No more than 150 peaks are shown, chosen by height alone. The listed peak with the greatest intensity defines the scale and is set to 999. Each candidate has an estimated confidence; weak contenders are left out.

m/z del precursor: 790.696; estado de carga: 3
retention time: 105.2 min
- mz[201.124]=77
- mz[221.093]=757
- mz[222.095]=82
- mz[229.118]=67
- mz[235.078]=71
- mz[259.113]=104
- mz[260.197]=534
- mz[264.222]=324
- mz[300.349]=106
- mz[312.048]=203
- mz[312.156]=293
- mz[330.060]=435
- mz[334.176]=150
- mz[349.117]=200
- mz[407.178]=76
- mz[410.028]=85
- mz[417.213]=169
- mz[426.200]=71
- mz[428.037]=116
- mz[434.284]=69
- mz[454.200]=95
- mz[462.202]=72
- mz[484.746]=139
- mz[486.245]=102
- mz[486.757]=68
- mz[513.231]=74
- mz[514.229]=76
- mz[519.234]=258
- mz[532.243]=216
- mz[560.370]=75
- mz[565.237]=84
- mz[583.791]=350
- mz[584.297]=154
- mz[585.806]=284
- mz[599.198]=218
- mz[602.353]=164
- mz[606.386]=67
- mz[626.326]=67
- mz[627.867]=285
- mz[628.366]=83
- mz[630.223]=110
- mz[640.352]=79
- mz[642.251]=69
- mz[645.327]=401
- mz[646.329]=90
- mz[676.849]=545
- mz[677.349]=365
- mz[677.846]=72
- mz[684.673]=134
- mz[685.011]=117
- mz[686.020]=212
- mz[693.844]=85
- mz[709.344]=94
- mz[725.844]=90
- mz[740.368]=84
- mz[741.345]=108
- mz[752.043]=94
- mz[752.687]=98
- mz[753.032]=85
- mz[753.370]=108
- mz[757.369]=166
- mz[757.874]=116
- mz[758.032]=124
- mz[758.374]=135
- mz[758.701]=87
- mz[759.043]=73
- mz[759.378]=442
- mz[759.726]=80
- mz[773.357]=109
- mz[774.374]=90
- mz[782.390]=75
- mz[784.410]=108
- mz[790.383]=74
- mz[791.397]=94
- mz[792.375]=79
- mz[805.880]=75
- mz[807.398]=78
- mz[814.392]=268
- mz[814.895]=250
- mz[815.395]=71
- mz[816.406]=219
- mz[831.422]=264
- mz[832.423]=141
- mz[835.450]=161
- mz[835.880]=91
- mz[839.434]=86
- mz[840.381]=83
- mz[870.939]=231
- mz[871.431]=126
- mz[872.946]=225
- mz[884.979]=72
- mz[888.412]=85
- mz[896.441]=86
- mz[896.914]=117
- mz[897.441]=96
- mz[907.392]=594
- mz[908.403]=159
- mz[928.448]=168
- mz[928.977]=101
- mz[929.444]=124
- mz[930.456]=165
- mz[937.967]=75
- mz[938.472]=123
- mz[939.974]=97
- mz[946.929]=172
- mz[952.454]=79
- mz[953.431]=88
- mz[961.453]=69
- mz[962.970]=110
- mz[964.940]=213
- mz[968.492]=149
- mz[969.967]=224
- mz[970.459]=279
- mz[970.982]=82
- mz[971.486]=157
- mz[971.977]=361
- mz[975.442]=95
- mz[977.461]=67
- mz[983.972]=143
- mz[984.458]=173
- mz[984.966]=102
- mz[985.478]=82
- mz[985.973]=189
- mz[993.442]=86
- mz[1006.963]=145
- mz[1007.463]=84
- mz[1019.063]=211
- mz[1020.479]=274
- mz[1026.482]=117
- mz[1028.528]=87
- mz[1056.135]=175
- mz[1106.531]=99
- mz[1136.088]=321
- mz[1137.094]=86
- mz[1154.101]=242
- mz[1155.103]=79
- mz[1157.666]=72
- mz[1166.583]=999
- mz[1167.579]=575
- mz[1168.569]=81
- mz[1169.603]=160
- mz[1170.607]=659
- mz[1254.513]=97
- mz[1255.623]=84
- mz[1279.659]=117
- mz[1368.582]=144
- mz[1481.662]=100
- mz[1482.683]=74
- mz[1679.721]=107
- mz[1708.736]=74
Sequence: GYLT[Phospho]DLNSM[Oxidation]IPTHGGDINDIK
Confidence: confident, 99%
Other candidates: none in contention
Modified residues: phosphorylation on T4 and oxidation on M9
Chemical formula: C98H157N26O38PS
Monoisotopic mass: 2369.0610 Da
Matched intensity: 36%
Cleavages seen: 12 of 20
Organism: Homo sapiens
Order not shown by the fragments: G1-Y2, S8-M9, P11-T12, G14-D16, I17-D19, I20-K21
Fragment matches: 260.197 -> y2+ +IK, 602.353 -> y5+ +IND, 831.422 -> y8+ +GGD, 968.492 -> y9+ +H, 484.746 -> y9++, 1166.583 -> y11+ +PT, 583.791 -> y11++, 1279.659 -> y12+ +I, 757.369 -> y14++ +SM[Oxidation], 814.392 -> y15++ +N, 870.939 -> y16++ +L, 928.448 -> y17++ +D, 221.093 -> b2+ +GY, 334.176 -> b3+ +L, 630.223 -> b5+ +T[Phospho]D, 782.390 -> y15-CH4SO++, 805.880 -> y15-NH3++, 969.967 -> y18-H3PO4++, 417.213 -> b4-H3PO4+, 532.243 -> b5-H3PO4+, 645.327 -> b6-H3PO4+, 759.378 -> b7-H3PO4+, 993.442 -> b9-H3PO4+, 1106.531 -> b10-H3PO4+, 835.880 -> b16-H3PO4++, 1006.963 -> b19-H3PO4++, 758.032 -> prec-H3PO4+++, 349.117 -> int NSM[Oxidation], 462.202 -> int LNSM[Oxidation], 565.237 -> int PTHGGD, 222.095 -> b2+ isotope, 584.297 -> y11++ isotope, 646.329 -> b6-H3PO4+ isotope, 757.874 -> y14++ isotope, 758.374 -> prec-H3PO4+++ isotope, 814.895 -> y15++ isotope, 815.395 -> y15++ 2nd isotope, 832.423 -> y8+ isotope, 1007.463 -> b19-H3PO4++ isotope, 1167.579 -> y11+ isotope

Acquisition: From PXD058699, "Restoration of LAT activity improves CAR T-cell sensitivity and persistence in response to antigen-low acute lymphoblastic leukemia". Biological source: Homo sapiens. Recorded for this sample: strain: Jurkat (CD22BBz CAR clone) co-incubated with NALM6; material: cells; time: 15 min co-incubation; extract: phosphopeptides (TiO2 and Fe-NTA enrichment); fraction: high pH fraction 6. The enzyme used for digestion was trypsin. Fragmentation was carried out by HCD, with Q Exactive HF-X as the instrument.